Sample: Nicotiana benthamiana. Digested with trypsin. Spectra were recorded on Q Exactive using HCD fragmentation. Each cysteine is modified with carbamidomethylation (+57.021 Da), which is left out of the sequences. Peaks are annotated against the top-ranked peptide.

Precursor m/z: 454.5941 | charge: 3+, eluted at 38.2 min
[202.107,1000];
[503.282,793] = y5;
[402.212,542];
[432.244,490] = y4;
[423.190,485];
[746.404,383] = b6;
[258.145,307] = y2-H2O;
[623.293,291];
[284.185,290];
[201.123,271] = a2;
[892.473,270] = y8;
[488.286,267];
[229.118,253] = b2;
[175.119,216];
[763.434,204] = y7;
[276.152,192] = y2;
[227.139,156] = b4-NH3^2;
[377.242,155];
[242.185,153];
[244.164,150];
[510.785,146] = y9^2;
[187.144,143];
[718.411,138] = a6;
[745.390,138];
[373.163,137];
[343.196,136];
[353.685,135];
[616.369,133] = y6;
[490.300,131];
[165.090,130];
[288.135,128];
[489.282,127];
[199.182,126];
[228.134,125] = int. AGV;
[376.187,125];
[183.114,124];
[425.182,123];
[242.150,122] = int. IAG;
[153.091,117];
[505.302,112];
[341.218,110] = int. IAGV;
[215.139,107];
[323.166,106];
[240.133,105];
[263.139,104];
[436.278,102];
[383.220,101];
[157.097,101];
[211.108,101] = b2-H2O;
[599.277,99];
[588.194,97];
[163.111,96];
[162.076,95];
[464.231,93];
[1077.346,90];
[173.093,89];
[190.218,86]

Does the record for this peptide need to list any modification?
Modifications to report: none.

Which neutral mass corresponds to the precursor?
Neutral mass: 1360.760 Da; formula: (m/z − 1.00728) × 3.

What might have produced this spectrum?
LDLKEFIAGVEK, 0.99

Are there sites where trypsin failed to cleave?
Missed sites: 1, after K4.

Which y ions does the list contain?
y2, y4, y5, y6, y7, y8 and y9.

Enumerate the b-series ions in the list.
b2 and b6.

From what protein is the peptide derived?
Sodium/calcium exchanger NCL (LOC107773848, A0A1S3Y8U8, Nicotiana tabacum), residues 376 to 387.